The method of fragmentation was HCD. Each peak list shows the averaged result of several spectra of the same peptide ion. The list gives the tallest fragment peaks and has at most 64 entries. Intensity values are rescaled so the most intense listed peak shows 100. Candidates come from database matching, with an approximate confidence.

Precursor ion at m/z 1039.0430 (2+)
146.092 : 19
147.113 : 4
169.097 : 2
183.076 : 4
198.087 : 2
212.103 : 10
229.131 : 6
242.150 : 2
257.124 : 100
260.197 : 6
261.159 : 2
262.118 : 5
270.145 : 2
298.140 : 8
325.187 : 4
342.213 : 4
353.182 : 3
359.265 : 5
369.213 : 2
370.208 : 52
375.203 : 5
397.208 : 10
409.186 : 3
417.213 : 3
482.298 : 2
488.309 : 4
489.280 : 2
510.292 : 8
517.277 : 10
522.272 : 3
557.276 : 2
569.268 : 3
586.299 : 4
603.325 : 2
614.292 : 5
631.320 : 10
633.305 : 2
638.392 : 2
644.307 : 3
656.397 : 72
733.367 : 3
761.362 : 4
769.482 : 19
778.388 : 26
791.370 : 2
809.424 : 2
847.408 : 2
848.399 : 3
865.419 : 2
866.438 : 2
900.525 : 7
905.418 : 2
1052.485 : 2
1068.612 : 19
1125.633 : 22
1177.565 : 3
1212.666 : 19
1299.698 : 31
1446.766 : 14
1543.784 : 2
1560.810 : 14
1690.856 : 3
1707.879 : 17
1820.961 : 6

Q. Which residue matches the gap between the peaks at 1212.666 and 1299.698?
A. The peaks are 87.032 apart, matching serine (S) with residue mass 87.032.

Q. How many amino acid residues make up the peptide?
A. The peptide is 19 residues long.

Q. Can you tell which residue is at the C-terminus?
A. That is lysine (K).

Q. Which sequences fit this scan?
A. [+57.0215]-AQIFNFSSGPAMLPAEVLK
Certainty: 99%
Alternatives: -

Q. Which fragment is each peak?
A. y1 147.113 | y2 260.197 | y3 359.265 | y4 488.309 | y6 656.397 | y7 769.482 | y8 900.525 | y10 1068.612 | y11 1125.633 | y12 1212.666 | y13 1299.698 | y14 1446.766 | y15 1560.810 | y16 1707.879 | y17 1820.961 | b2 257.124 | b3 370.208 | b4 517.277 | b5 631.320 | b6 778.388 | b7 865.419 | b11 1177.565 | y6-H2O 638.392 | y15-NH3 1543.784 | y16-NH3 1690.856 | b3-NH3 353.182 | b5-NH3 614.292 | b6-NH3 761.362 | b7-H2O 847.408 | b7-NH3 848.399 | a2 229.131 | a3 342.213 | a4 489.280 | a5 603.325 | internal PA 169.097 | internal QI 242.150 | internal IF 261.159 | internal FN 262.118 | internal PAE 298.140 | internal IFN 375.203 | internal PAEV 397.208 | internal FNF 409.186 | internal PAEVL 510.292 | internal IFNF 522.272